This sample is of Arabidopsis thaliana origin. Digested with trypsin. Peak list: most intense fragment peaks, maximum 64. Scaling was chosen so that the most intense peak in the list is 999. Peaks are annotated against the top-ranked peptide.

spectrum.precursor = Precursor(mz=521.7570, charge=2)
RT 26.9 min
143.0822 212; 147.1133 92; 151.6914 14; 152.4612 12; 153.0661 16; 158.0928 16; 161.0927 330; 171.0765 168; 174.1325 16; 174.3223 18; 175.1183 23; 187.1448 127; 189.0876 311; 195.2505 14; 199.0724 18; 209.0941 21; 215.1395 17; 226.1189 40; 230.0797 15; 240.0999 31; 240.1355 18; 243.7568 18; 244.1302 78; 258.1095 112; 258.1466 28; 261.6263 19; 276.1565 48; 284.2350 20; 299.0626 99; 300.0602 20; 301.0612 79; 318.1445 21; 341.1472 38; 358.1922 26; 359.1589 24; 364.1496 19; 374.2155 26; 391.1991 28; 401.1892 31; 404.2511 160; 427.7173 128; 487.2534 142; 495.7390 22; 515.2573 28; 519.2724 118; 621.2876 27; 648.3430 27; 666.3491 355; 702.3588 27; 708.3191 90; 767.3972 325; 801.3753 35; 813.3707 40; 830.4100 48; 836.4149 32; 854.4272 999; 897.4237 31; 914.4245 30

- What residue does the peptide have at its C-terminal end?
  Lysine, K.

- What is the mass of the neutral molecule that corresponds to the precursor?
  1041.499 Da, the result of (m/z minus 1.00728) times 2.

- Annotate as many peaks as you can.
  147.11 y1; 161.09 a2; 171.08 b2-18; 189.09 b2; 244.13 DK internal; 258.11 b3-18; 258.15 y2-18; 276.16 y2; 359.16 b4-18; 364.15 TFD internal; 391.20 FDK internal; 404.25 y3; 427.72 y7^2; 648.34 y5-18; 666.35 y5; 767.40 y6; 836.41 y7-18; 854.43 y7

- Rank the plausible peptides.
    STSTFDKEK | 99%